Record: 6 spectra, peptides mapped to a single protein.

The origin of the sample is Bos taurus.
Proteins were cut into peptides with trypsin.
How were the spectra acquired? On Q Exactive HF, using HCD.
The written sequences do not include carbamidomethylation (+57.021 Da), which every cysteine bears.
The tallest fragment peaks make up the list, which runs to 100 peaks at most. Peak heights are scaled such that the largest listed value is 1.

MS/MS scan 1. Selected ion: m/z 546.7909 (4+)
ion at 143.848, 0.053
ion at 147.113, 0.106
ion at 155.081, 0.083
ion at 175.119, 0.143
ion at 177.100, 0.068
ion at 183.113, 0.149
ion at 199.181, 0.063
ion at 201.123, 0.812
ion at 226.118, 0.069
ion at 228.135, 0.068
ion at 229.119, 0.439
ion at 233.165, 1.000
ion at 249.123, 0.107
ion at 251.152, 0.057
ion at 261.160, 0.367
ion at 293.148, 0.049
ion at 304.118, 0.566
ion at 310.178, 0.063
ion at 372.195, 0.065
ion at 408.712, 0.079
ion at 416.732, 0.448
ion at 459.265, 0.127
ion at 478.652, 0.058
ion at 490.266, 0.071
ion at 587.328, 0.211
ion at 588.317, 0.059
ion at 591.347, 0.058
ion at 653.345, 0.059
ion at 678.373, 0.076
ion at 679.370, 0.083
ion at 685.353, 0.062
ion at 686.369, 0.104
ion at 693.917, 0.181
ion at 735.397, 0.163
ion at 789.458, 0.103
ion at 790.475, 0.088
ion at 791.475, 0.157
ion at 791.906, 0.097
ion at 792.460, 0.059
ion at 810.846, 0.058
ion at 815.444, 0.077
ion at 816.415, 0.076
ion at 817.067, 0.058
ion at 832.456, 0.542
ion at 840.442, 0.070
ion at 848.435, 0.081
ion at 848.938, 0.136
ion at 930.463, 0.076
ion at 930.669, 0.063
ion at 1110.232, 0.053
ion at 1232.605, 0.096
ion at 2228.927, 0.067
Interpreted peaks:
y1: 175.12
a2: 201.12
b2: 229.12
y4: 459.27
y5: 587.33
b12++: 685.35
y14++: 791.91
y7: 815.44
y15++: 848.44
y15++ isotope: 848.94
y8: 930.46
y11: 1232.61
Leading candidate: VEFLLNVHSSKDEVQNAVR [99%]

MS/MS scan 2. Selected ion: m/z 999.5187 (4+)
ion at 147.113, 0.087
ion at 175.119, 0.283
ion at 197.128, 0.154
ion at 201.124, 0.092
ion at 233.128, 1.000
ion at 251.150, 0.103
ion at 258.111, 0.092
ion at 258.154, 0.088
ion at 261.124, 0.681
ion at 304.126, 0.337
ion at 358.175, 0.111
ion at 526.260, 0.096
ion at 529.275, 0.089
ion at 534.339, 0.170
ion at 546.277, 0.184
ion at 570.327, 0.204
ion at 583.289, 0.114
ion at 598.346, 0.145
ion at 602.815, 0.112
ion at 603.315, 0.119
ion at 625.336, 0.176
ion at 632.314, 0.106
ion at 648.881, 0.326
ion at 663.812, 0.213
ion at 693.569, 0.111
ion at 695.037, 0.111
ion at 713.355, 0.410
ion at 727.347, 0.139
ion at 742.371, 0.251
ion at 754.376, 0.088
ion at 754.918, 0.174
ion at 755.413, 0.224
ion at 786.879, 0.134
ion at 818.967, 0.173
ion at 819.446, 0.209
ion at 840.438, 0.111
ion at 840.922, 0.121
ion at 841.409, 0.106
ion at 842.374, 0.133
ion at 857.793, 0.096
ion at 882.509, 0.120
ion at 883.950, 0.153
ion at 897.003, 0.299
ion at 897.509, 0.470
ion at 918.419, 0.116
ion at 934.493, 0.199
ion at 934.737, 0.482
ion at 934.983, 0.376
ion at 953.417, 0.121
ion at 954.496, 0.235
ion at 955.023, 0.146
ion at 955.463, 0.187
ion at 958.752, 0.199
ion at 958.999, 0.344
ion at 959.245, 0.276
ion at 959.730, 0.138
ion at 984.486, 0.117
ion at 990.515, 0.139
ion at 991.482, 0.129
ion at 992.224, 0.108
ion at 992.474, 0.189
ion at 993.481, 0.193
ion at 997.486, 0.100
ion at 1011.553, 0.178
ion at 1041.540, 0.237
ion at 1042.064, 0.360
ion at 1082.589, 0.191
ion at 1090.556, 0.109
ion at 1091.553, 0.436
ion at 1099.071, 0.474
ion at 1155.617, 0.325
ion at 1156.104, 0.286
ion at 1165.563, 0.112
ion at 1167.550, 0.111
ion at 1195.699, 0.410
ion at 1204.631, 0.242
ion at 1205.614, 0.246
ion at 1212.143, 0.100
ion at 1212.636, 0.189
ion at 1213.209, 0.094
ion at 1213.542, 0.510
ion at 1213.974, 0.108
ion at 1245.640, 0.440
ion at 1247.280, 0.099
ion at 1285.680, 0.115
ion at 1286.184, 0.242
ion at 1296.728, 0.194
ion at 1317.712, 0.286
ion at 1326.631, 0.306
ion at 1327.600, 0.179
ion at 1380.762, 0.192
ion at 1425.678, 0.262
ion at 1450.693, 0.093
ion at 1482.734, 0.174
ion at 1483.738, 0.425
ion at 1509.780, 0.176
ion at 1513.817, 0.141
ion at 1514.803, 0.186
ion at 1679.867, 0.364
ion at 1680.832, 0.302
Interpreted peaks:
y1: 175.12
a2: 233.13
b2: 261.12
b3: 358.18
b5: 526.26
y4: 534.34
y16+++: 598.35
b6: 625.34
y11++: 648.88
b7: 754.38
y13++: 754.92
y13++ isotope: 755.41
y14++: 818.97
b8: 841.41
y16++: 897.00
y16++ isotope: 897.51
y35++++: 934.49
y35++++ isotope: 934.74
y35++++ 2nd isotope: 934.98
y36++++: 958.75
y36++++ isotope: 959.00
y36++++ 2nd isotope: 959.25
y19++: 1041.54
y20-NH3++: 1090.56
y20++: 1099.07
y21++: 1155.62
y22++: 1212.14
y22++ isotope: 1212.64
b12: 1213.54
y35+++: 1245.64
y23++: 1285.68
y23++ isotope: 1286.18
y11: 1296.73
b13: 1326.63
b14: 1425.68
Leading candidate: YPPPAVESDAADIVFLIDSSDGVKPDGIAHIRDFVIR [95%]

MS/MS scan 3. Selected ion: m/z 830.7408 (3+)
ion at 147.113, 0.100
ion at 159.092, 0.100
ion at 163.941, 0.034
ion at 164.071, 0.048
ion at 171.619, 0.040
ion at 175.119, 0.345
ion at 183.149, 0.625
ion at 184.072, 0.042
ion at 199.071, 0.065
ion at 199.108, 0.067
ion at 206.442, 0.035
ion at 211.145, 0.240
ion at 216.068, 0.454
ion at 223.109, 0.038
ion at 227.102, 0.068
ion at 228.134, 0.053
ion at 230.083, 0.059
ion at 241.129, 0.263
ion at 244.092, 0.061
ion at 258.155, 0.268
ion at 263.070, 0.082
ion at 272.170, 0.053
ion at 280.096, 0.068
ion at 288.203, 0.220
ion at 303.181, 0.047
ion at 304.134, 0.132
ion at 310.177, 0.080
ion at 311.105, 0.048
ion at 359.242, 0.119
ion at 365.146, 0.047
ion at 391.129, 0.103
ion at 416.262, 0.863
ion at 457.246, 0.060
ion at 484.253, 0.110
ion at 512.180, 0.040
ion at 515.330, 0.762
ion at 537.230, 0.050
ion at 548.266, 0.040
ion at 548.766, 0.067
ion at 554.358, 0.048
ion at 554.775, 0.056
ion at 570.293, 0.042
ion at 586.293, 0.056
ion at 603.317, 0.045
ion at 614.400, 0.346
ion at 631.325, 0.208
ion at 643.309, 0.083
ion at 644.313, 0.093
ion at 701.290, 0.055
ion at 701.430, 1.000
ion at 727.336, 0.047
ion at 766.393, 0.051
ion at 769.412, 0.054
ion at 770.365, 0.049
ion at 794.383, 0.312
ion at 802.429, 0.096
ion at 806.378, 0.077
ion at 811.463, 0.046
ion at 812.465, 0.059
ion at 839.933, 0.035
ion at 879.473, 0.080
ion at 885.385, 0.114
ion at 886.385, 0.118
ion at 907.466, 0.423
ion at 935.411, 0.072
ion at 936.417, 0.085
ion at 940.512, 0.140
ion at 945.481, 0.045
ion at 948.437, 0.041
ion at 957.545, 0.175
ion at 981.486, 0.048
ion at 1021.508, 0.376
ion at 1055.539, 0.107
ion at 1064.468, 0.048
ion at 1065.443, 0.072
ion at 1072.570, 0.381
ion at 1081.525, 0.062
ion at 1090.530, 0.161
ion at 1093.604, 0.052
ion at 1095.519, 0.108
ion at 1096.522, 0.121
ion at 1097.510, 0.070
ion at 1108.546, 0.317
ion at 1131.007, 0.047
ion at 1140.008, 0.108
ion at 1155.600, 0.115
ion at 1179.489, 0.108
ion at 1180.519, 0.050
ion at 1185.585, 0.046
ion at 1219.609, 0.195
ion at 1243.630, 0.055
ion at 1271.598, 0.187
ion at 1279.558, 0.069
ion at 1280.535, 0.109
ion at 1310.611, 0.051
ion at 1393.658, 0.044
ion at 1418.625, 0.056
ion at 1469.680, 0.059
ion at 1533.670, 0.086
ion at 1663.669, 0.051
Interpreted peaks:
y1: 175.12
internal-PE-CO: 199.11
internal-PE: 227.10
internal-LN: 228.13
b2-NH3: 241.13
internal-DQ: 244.09
b2: 258.16
internal-M(ox)D: 263.07
y2: 288.20
internal-YM(ox): 311.11
y3: 359.24
internal-NSY: 365.15
internal-M(ox)DQ: 391.13
y4: 416.26
b4: 484.25
internal-NSYM(ox): 512.18
y5: 515.33
b9++: 554.78
y6: 614.40
b5: 631.33
y7: 701.43
a6: 766.39
b6: 794.38
y8-NH3: 812.47
a7: 879.47
b14-H2O++: 886.39
b7: 907.47
y9-NH3: 940.51
y9: 957.55
b8: 1021.51
y10-NH3: 1055.54
y10: 1072.57
b9-H2O: 1090.53
b9: 1108.55
y11: 1219.61
b10: 1271.60
b11: 1418.63
b12: 1533.67
Leading candidate: TRPEFYLNSYM(ox)DQQSVVGAIR [99%]

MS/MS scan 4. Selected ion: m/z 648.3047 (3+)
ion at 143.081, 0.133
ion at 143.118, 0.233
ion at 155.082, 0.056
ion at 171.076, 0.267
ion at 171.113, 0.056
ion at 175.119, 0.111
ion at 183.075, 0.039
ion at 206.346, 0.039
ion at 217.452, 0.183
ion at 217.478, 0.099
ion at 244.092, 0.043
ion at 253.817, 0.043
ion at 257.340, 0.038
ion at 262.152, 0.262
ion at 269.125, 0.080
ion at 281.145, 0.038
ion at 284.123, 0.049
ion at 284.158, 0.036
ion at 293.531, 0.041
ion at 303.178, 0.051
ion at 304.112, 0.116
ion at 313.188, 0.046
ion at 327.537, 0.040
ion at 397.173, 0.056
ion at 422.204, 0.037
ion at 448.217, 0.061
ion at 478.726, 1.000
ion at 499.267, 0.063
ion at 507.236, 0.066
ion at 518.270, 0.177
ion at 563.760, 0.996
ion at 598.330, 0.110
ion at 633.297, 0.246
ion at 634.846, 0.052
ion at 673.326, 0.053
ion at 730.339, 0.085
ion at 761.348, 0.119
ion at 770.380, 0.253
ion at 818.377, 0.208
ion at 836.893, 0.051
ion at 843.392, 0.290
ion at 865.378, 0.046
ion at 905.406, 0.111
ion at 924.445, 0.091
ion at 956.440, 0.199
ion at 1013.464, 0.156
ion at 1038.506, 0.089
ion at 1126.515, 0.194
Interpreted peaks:
y1: 175.12
internal-PGN: 269.13
y2: 303.18
y4: 518.27
b6: 598.33
y5: 633.30
y6: 761.35
b8: 770.38
y7: 818.38
y8: 905.41
b10: 924.45
b11: 1038.51
Leading candidate: GDVGIRGDPGNSGQDSQQR [99%]

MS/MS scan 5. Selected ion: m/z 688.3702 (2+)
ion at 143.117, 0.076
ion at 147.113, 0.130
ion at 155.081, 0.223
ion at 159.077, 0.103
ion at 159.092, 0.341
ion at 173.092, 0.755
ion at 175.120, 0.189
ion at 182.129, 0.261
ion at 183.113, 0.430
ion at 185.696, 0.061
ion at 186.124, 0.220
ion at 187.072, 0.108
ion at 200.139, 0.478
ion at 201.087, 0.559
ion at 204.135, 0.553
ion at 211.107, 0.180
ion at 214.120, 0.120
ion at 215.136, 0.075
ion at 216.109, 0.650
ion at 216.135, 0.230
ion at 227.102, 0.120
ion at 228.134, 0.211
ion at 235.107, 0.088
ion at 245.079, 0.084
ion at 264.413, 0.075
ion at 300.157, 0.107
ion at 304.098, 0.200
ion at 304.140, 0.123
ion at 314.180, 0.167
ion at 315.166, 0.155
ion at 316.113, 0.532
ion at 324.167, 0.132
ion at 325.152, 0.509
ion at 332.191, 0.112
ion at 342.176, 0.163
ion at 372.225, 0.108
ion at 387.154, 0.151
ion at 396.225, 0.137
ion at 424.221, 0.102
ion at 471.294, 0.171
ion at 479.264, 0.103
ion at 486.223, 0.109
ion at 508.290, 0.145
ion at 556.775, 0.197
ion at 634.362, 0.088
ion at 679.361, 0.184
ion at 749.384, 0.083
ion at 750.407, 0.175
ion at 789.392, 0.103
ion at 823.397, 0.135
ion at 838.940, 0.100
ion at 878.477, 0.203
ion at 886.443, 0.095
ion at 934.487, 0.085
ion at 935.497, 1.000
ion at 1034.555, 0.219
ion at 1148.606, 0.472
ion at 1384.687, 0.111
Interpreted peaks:
y1: 175.12
a2: 200.14
b2-NH3: 211.11
internal-VGG: 214.12
b2: 228.13
a3: 314.18
b3-H2O: 324.17
b3-NH3: 325.15
b3: 342.18
b4-NH3: 424.22
y4: 508.29
prec-H2O++: 679.36
y6: 750.41
y8: 878.48
y9: 935.50
y10: 1034.56
y11: 1148.61
Leading candidate: QVNVGGALEYVAR [99%]

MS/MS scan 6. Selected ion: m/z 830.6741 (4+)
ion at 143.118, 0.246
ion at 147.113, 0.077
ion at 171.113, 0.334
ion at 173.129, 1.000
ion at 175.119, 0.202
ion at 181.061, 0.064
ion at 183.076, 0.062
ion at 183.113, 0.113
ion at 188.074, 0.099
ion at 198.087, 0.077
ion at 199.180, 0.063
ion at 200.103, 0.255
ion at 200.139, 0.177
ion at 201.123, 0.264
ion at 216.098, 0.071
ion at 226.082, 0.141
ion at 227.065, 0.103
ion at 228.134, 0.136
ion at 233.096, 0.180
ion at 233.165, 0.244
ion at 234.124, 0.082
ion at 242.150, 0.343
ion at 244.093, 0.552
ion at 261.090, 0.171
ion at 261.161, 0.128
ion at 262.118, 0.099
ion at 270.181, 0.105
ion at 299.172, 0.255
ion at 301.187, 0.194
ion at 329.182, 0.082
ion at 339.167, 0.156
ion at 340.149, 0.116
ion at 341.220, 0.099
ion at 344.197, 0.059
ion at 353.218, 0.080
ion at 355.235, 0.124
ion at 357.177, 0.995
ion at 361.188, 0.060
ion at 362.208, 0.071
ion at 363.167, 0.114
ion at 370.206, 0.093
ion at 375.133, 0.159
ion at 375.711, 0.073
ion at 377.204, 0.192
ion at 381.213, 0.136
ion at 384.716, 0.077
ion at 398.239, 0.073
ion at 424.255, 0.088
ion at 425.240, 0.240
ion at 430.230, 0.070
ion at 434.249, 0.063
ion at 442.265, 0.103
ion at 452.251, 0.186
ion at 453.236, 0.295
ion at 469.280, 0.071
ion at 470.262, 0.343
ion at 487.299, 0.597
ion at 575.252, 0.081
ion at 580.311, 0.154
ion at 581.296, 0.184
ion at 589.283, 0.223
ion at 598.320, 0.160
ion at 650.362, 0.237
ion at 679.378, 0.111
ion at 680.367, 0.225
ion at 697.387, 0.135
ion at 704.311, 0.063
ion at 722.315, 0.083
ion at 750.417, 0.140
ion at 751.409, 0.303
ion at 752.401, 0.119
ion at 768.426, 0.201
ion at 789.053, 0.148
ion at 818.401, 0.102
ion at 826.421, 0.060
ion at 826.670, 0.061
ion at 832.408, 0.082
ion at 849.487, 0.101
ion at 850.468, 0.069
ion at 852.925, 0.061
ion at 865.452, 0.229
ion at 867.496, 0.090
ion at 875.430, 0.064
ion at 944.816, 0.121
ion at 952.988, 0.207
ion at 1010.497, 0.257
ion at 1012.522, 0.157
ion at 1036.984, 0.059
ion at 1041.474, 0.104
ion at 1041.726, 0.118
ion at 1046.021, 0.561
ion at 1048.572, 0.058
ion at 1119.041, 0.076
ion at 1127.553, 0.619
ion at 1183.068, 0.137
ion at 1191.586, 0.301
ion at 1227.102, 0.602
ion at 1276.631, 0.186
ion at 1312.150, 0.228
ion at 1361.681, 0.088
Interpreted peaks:
internal-VA-CO: 143.12
internal-VA: 171.11
internal-TV-CO: 173.13
y1: 175.12
internal-TV-H2O: 183.11
internal-AQ: 200.10
internal-QV-CO: 200.14
internal-TV: 201.12
a2: 216.10
b2-H2O: 226.08
b2-NH3: 227.07
internal-QV: 228.13
internal-FN-CO: 234.12
internal-IQ: 242.15
b2: 244.09
internal-FN: 262.12
internal-VAV: 270.18
internal-QVA: 299.17
a3: 329.18
b3-H2O: 339.17
b3-NH3: 340.15
internal-IQV: 341.22
internal-LIQ: 355.24
b3: 357.18
internal-AQY: 363.17
internal-AVAQ: 370.21
internal-QVAV: 398.24
a4: 442.27
b4-H2O: 452.25
b4-NH3: 453.24
b4: 470.26
y4: 487.30
b5-H2O: 580.31
b5-NH3: 581.30
b5: 598.32
y5: 650.36
b6-H2O: 679.38
b6-NH3: 680.37
b6: 697.39
b7-H2O: 750.42
y6: 751.41
b7: 768.43
y20+++: 818.40
prec-NH3++++: 826.42
prec-NH3++++ isotope: 826.67
b8-H2O: 849.49
b8-NH3: 850.47
y13++: 852.93
y7: 865.45
b8: 867.50
y15++: 952.99
y16++: 1010.50
y8: 1012.52
y17++: 1046.02
b10-H2O: 1048.57
y18-NH3++: 1119.04
y18++: 1127.55
y19-NH3++: 1183.07
y19++: 1191.59
y20++: 1227.10
y21++: 1276.63
y22++: 1312.15
y23++: 1361.68
Leading candidate: QDLIQVAVAQYADTVRPEFYFNTYPSKR [99%]

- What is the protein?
  Collagen alpha-3(VI) chain (COL6A3, E1BB91).